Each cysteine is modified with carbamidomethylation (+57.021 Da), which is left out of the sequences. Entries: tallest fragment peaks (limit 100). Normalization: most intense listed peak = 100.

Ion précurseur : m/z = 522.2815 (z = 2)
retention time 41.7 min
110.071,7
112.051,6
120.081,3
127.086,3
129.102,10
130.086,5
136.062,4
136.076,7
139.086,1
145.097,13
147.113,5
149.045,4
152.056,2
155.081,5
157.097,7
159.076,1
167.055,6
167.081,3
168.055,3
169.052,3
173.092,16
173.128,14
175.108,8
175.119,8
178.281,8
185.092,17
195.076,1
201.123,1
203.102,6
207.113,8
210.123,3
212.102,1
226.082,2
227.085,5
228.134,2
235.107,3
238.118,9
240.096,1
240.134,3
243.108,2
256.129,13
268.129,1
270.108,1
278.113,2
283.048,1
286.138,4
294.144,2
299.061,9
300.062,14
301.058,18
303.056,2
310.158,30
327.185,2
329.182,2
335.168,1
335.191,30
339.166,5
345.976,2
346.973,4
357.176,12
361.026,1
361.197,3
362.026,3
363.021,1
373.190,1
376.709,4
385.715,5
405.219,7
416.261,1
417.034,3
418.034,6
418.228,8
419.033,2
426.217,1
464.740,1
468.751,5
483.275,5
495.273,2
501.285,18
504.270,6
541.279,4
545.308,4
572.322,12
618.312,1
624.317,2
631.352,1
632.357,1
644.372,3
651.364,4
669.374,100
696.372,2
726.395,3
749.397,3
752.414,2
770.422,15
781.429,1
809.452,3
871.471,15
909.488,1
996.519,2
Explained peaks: 129.102 (y1-H2O), 130.086 (y1-NH3), 145.097 (a2), 147.113 (y1), 155.081 (b2-H2O), 173.092 (b2), 175.108 (int. TT-CO), 185.092 (int. TT-H2O), 203.102 (int. TT), 256.129 (b3-H2O), 335.191 (y4(2+)), 357.176 (b4-H2O), 376.709 (y5-H2O(2+)), 385.715 (y5(2+)), 426.217 (int. AK[Biotin]), 483.275 (y2-H2O), 501.285 (y2), 572.322 (y3), 624.317 (int. TPAK[Biotin]), 651.364 (y4-H2O), 669.374 (y4), 752.414 (y5-H2O), 770.422 (y5), 871.471 (y6)
Candidate: ATTTPAK[Biotin]K (0.90)
Molecular formula: C45H78N12O14S
Precursor mass error: +0.3 ppm
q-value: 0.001
Stretches of unproven order: A1-T2

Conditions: Derived from Mus musculus. Digestion was done with trypsin. The instrument in this experiment was LTQ Orbitrap; ions were fragmented by HCD.